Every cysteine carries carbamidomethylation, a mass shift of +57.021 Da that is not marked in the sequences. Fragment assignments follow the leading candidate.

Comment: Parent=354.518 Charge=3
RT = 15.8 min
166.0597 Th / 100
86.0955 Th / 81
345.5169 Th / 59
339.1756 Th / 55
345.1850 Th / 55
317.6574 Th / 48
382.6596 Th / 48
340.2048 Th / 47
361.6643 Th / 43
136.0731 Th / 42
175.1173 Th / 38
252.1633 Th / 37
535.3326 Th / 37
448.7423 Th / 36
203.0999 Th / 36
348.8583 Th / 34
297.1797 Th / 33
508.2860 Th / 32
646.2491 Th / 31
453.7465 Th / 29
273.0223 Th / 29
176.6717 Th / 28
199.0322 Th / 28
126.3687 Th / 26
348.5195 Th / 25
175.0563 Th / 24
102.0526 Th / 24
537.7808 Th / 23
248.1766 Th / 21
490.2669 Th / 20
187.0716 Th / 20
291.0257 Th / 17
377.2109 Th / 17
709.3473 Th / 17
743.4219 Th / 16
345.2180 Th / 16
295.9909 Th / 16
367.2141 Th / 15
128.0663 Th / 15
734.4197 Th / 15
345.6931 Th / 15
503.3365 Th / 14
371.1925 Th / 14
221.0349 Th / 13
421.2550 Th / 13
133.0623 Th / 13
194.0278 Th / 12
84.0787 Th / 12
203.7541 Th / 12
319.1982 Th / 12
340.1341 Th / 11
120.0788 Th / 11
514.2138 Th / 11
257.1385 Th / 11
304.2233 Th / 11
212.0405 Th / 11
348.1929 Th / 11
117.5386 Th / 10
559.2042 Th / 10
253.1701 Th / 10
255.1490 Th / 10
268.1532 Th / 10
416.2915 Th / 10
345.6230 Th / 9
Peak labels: 84.0787 -> imm(K-NH3), 86.0955 -> imm(L/I), 102.0526 -> imm(E), 136.0731 -> imm(Y), 166.0597 -> b1, 175.1173 -> y1, 252.1633 -> y4(2+), 348.5195 -> parent-H2O(3+), 367.2141 -> y6(2+), 416.2915 -> y3, 448.7423 -> y7(2+), 503.3365 -> y4, 559.2042 -> b4, 646.2491 -> b5
Proposed sequence: [+27.9949]-HYTESLKR
Certainty: 0.85
Molecular formula: C46H72N14O15
Calculated monoisotopic mass: 1060.5302 Da
Intensity explained: 29%
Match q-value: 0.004
Source protein: Heat shock protein STI (L484_019004, W9R4M6)
Position in protein: 407-414
Measured neutral mass: 1060.532 Da

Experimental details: Organism of origin: Morus alba. The sample: material: suspension culture cells; extract: total protein, phenol extraction, tryptic digest. Digestion was done with trypsin. Instrument = 6550 iFunnel Q-TOF LC/MS; fragmentation = CID.